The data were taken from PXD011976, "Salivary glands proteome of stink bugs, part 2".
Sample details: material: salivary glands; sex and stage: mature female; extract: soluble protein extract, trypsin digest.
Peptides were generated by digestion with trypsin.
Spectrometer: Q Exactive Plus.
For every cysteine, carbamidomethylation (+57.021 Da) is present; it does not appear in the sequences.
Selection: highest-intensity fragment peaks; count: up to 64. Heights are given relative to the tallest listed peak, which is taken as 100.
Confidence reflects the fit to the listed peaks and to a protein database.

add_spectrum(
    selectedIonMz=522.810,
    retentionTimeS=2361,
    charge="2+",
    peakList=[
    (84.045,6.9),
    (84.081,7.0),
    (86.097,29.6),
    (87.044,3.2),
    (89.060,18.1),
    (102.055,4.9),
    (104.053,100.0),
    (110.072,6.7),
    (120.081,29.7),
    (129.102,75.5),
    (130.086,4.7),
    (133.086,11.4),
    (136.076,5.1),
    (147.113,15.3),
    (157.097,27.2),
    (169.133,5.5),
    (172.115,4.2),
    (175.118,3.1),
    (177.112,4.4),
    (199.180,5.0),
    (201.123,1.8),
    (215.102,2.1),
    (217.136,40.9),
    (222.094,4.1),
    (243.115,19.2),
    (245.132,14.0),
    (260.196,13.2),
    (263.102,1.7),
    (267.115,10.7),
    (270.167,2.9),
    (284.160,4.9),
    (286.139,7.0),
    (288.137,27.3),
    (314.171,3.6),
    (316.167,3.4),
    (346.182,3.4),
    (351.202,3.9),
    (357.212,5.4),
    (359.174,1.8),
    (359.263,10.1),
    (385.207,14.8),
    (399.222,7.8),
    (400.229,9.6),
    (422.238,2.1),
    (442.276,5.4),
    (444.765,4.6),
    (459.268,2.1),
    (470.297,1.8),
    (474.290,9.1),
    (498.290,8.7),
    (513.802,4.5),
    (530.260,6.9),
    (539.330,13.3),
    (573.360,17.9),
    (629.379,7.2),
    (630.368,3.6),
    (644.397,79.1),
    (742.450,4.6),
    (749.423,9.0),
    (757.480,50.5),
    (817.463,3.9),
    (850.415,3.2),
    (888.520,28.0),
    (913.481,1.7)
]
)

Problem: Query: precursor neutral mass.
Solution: 1043.605 Da = 2 × (m/z − 1.00728).

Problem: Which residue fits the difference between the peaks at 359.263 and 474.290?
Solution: With a residue mass of 115.027, aspartate (D) matches the gap of 115.027.

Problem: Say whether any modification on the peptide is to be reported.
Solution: No modifications to list.

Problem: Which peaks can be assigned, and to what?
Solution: y1 (147.113); y2 (260.196); y3 (359.263); y4 (474.290); y5 (573.360); y6 (644.397); y7 (757.480); y8 (888.520); y8^2 (444.765); b2 (157.097); b3 (288.137); y1-17 (130.086); a2 (129.102); prec-18^2 (513.802); int. VD (215.102); int. ML-28 (217.136); int. ML (245.132); int. AVD (286.139); int. VDV (314.171); int. MLA (316.167); int. AVDV (385.207); int. LAVD (399.222); K-17 immonium (84.081); L/I immonium (86.097); M immonium (104.053)

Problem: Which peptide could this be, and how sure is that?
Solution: GVMLAVDVIK
ID confidence: high, 99%

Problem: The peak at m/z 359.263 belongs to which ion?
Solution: m/z 359.263 is y3: the last 3 residues (VIK), charge 1+.

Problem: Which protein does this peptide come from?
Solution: Heat shock protein 60 (NEZAVI_LOCUS5599, A0A9P0EHF6), residues 139 to 148.